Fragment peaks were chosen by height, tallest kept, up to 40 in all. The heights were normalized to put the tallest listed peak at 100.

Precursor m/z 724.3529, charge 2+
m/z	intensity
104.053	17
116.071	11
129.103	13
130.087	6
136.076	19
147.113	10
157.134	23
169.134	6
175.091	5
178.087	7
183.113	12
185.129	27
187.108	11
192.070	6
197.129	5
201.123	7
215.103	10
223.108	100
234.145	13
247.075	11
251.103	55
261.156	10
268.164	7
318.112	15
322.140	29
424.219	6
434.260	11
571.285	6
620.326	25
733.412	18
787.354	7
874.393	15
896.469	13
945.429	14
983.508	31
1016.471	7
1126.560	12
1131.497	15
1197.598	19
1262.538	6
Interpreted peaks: 129.103 (y1-18), 130.087 (y1-17), 136.076 (immonium Y), 147.113 (y1), 183.113 (int(TV-18)), 187.108 (int(VS)), 201.123 (int(TV)), 215.103 (int(AE(me))), 223.108 (a2), 234.145 (y2), 251.103 (b2), 322.140 (b3), 434.260 (y4), 620.326 (y6), 733.412 (y7), 896.469 (y8), 983.508 (y9), 1126.560 (y10), 1197.598 (y11)
Possible identities: {"SYAE(me)SYLGETVSK": "90%"}
Modifications: methylation on E4; Elemental formula: C64H98N14O24; Monoisotopic mass: 1446.6878 Da; Matched intensity: 65%; Bond coverage: 9 of 12; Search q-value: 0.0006; Source protein: Chaperone protein DnaK (dnaK, P17820); Organism: Bacillus subtilis

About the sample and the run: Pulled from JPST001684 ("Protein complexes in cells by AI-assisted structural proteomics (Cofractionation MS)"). Sample from Bacillus subtilis subsp. subtilis str. 168. The sample: strain: 168. Protein cleavage by trypsin. The instrument was Q Exactive.